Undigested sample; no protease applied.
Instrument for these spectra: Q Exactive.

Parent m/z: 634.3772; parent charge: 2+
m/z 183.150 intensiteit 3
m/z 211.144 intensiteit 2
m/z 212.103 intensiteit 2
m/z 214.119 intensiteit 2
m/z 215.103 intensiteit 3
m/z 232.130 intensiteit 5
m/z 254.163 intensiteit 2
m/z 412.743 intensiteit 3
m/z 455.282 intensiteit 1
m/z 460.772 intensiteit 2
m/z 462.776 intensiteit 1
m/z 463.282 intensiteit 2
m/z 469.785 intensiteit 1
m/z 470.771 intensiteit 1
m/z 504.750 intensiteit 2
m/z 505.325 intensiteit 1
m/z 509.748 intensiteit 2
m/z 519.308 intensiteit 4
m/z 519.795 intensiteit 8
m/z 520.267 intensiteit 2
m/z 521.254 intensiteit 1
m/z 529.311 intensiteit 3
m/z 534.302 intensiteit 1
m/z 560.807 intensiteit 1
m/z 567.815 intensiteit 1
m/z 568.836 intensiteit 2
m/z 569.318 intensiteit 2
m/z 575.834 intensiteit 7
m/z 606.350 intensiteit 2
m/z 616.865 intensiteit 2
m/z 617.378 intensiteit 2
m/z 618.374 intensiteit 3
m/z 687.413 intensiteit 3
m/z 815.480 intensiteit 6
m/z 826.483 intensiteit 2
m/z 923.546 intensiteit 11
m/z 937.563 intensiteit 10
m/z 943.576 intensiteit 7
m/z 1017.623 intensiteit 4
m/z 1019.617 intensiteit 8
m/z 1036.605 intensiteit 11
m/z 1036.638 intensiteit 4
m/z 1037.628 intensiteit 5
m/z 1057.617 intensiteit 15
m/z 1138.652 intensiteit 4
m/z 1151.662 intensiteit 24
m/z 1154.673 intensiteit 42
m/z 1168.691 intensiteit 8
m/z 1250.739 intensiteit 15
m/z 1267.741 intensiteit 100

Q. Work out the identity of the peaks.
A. 232.130 [y(2) +NV] | 687.413 [y(6)] | 815.480 [y(7) +Q] | 943.576 [y(8) +K] | 1057.617 [y(9) +N] | 529.311 [y(9)++] | 1154.673 [y(10) +P] | 211.144 [b(2) +LP] | 937.563 [b(8)] | 1036.638 [b(9) +V] | 575.834 [b(10)++ +N] | 214.119 [y(2)-H2O] | 215.103 [y(2)-NH3] | 463.282 [y(8)-H2O++] | 568.836 [y(10)-H2O++] | 569.318 [y(10)-NH3++] | 460.772 [b(8)-NH3++] | 1019.617 [b(9)-NH3] | 183.150 [a(2)]

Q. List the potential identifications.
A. LPNKQRTVVNV 99%

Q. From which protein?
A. RAF proto-oncogene serine/threonine-protein kinase (RAF1, P04049), residues 62 to 72.

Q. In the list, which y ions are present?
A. y2, y6, y7, y8, y9 and y10.

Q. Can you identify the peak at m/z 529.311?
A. m/z 529.311 is due to y(9)++, that is, the last 9 residues (NKQRTVVNV), charge 2+.